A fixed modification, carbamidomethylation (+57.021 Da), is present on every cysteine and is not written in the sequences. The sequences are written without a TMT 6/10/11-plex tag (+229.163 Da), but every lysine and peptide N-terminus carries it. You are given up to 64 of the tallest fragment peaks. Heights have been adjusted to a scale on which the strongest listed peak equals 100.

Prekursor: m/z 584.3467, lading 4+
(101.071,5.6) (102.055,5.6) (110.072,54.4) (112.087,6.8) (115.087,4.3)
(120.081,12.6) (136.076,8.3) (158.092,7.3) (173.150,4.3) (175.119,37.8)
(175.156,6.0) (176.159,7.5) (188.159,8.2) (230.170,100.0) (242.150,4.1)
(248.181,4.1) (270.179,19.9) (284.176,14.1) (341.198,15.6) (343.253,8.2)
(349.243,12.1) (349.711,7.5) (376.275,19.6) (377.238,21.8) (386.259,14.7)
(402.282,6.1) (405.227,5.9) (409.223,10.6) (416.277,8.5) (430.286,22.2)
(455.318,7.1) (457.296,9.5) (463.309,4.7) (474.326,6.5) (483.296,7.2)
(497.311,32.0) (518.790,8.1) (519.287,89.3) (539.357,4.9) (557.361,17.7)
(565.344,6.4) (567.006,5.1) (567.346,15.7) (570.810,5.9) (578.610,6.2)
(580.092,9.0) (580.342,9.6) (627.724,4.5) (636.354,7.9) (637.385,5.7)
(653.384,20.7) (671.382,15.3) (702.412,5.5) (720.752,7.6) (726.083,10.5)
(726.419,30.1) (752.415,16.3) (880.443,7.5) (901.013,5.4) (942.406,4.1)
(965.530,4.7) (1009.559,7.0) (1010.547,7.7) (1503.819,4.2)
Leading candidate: FPKPGGSPDKPLHNR
Confidence: 80%
Observed mass: 2333.358 Da
Marked peaks: y1 (175.119), y5 (636.354), y6(2+) (497.311), y12 (1503.819), y12(2+) (752.415), y14(3+) (653.384), b1 (377.238), b3(2+) (416.277), b7(2+) (565.344), b9(2+) (671.382), b10(3+) (567.006), b14(3+) (720.752), y1-NH3 (158.092), a1 (349.243), precursor-NH3(4+) (580.092), immonium H (110.072), immonium R-NH3 (112.087), immonium F (120.081), intact tag (230.170), precursor-NH3(4+) isotope (580.342)

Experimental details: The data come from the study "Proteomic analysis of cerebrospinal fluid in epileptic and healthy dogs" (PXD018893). Sample: Canis lupus familiaris. Conditions of this sample: material: cerebrospinal fluid. The proteins had been digested by trypsin. Acquisition was done on Q Exactive Plus.